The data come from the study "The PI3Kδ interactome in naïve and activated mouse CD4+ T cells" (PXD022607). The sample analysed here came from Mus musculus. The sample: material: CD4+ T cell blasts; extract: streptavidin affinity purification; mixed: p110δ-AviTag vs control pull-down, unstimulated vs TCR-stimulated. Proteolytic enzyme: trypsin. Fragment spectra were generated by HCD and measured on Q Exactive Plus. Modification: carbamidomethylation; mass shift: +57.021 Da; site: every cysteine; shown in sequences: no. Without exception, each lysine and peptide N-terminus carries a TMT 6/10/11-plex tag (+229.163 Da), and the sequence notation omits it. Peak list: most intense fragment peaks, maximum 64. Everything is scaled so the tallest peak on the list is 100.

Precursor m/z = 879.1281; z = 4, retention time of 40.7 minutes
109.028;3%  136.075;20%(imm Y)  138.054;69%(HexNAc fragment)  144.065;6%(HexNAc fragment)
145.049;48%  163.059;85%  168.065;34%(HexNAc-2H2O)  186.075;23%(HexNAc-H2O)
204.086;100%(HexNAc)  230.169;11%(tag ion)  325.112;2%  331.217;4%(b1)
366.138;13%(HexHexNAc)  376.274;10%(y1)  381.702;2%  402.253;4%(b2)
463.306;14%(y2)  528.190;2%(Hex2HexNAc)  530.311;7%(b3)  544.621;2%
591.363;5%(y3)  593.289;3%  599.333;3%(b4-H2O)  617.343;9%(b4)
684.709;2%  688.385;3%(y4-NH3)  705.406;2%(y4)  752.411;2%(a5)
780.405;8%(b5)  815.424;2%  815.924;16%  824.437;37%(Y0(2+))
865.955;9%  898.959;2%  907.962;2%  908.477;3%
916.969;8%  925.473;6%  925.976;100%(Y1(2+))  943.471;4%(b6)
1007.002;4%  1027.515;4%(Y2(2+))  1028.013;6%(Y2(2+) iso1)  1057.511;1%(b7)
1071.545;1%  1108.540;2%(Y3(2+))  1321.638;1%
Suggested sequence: TAQSYYN[Glycan:HexNAc2Hex9]QSK at M+1
How sure: probable
Alternative assignments: -
Modifications: an N-glycan of composition HexNAc2Hex9 on N7
Chemical formula: C137[13C]8H232N18[15N]2O78
Cleavages seen: 9 of 9